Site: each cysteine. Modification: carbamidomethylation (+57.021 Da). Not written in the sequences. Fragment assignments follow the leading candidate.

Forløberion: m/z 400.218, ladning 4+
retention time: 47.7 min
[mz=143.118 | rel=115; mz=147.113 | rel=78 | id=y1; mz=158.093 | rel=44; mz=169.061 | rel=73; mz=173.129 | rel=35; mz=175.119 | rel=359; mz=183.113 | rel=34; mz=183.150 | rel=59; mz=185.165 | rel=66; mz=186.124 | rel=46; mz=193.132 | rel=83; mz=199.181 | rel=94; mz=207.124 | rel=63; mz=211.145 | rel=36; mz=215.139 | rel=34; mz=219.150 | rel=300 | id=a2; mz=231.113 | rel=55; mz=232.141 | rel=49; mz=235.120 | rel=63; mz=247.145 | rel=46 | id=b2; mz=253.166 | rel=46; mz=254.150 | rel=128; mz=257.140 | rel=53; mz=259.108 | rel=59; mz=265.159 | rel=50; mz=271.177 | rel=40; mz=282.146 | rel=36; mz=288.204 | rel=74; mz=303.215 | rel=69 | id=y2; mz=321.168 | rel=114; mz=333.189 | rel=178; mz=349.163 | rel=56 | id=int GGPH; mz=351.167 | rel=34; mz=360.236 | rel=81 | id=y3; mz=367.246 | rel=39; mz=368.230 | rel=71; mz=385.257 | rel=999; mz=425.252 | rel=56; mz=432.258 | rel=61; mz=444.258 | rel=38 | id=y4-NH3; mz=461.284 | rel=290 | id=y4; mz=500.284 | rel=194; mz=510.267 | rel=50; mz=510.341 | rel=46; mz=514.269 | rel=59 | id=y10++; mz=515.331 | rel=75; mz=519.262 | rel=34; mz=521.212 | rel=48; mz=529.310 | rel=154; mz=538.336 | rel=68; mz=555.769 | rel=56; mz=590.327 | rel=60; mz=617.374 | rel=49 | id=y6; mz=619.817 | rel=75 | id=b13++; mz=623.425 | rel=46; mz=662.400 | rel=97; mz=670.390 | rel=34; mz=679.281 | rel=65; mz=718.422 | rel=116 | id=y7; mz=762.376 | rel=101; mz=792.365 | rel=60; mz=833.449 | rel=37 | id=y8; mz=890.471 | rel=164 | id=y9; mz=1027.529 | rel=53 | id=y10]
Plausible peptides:
1. FVIGGPHGDTGVTGRK [0.99]
Elemental formula: C70H112N22O21
Calculated monoisotopic mass: 1596.8372 Da
Intensity explained: 25%
Backbone bonds with an ion: 10 of 15
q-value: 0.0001
Species: Fusobacterium nucleatum
Observed mass: 1596.843 Da
Stretches of unproven order: F1-V2, I3-P6, G11-V12

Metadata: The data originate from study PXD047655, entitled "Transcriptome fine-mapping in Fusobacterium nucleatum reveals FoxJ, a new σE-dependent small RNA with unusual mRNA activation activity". The specimen is from Fusobacterium nucleatum subsp. nucleatum ATCC 23726. Recorded for this sample: strain: ATCC 23726; material: cells; genome: NZ_CP028109.1. The proteins were cleaved with trypsin. Measured on Orbitrap Fusion (HCD).